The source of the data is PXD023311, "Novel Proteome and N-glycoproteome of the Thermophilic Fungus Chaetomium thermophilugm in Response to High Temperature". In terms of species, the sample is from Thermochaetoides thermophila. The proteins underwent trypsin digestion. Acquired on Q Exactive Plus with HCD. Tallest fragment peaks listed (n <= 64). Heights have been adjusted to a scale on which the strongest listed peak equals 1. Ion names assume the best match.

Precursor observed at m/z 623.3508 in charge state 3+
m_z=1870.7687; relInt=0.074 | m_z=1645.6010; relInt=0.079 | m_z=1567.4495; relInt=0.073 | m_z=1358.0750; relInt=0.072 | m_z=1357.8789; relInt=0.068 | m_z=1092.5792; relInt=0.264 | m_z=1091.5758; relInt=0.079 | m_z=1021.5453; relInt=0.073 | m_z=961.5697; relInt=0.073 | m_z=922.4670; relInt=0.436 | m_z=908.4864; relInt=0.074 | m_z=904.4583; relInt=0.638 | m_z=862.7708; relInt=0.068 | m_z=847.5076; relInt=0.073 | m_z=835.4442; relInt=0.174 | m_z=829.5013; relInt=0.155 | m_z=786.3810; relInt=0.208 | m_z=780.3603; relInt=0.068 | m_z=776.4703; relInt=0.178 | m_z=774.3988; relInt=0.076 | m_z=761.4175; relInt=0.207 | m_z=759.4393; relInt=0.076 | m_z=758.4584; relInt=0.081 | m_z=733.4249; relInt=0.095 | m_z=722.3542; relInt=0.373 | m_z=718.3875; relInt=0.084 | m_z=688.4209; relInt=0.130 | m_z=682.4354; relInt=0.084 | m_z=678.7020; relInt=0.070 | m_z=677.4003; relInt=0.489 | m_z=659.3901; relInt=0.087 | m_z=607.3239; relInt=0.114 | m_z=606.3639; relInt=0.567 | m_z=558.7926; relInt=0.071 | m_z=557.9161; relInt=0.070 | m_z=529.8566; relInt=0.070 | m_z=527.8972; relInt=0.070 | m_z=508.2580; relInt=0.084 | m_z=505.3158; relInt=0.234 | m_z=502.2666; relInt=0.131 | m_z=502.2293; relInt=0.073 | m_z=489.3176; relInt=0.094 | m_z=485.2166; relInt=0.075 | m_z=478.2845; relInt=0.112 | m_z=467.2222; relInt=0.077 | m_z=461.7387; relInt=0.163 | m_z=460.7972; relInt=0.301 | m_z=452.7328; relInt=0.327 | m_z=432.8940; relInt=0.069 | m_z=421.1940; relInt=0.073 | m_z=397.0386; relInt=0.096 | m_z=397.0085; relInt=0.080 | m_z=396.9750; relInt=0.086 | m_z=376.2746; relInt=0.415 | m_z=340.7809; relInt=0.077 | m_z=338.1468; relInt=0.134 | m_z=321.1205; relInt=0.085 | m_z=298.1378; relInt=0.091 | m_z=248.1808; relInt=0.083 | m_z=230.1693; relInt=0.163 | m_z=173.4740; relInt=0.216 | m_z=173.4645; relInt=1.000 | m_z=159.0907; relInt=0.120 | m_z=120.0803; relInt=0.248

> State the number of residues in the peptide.
It has 13 residues.

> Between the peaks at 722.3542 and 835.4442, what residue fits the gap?
Delta = 113.0900; match: leucine or isoleucine (L/I) (residue mass 113.0841).

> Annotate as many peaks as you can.
376.27 y1 +K(tmt) | 505.32 y2 +E | 606.36 y3 +T | 677.40 y4 +A | 776.47 y5 +V | 847.51 y6 +A | 508.26 b2 +(tmt)-DY | 607.32 b3 +V | 722.35 b4 +D | 835.44 b5 +I | 922.47 b6 +S | 1021.55 b7 +V | 1092.58 b8 +A | 659.39 y4-H2O | 758.46 y5-H2O | 759.44 y5-NH3 | 829.50 y6-H2O | 904.46 b6-H2O | 230.17 tag ion

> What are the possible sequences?
- (tmt)-DYVDISVAVATEK(tmt)	99%

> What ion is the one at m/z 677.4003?
The ion y4 gives the peak at m/z 677.4003; it corresponds to the last 4 residues (ATEK), charge 1+.

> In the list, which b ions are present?
b2, b3, b4, b5, b6, b7 and b8.